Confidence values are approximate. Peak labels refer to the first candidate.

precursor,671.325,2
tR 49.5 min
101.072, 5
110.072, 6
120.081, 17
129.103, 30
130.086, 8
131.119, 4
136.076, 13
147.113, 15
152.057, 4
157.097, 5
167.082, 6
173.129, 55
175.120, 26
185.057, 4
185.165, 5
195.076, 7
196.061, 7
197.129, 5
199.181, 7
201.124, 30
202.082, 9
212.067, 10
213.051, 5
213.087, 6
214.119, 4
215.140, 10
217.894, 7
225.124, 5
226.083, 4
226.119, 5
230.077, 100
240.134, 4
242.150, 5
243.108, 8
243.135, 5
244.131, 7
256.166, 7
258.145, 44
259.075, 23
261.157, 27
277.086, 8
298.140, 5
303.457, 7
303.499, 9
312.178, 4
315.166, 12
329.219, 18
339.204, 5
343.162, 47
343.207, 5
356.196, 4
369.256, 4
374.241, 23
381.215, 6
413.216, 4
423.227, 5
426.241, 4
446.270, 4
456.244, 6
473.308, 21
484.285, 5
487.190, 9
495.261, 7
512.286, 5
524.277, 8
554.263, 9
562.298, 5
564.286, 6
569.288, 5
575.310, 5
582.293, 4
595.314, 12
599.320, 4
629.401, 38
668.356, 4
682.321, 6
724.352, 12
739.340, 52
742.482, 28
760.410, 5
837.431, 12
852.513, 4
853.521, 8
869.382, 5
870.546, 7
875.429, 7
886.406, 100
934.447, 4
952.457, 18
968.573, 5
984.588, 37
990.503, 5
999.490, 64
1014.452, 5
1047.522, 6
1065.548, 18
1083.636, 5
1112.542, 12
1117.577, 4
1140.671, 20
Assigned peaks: 175.120 y1; 554.263 y4; 682.321 y5; 739.340 y6; 886.406 y7; 999.490 y8; 230.077 b2; 343.162 b3; 456.244 b4; 869.382 y7-NH3; 212.067 b2-H2O; 213.051 b2-NH3; 202.082 a2; 315.166 a3; 101.072 Imm-Q; 120.081 Imm-F; 136.076 Imm-Y
Proposed peptide: DNILFGQTYDR
Confidence: 99%
Modifications: none
Molecular formula: C59H88N16O20
Calculated mass: 1340.6361 Da
Cleavages seen: 7 of 10
Observed mass: 1340.635 Da

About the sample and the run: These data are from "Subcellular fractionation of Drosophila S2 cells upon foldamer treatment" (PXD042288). Sample species: Drosophila melanogaster. Sample details: material: cultured cells; medium: Schneider's Drosophila medium; time: 48 h. Peptides were generated by digestion with trypsin. Peptides were fragmented with HCD and the spectra were recorded on Q Exactive HF.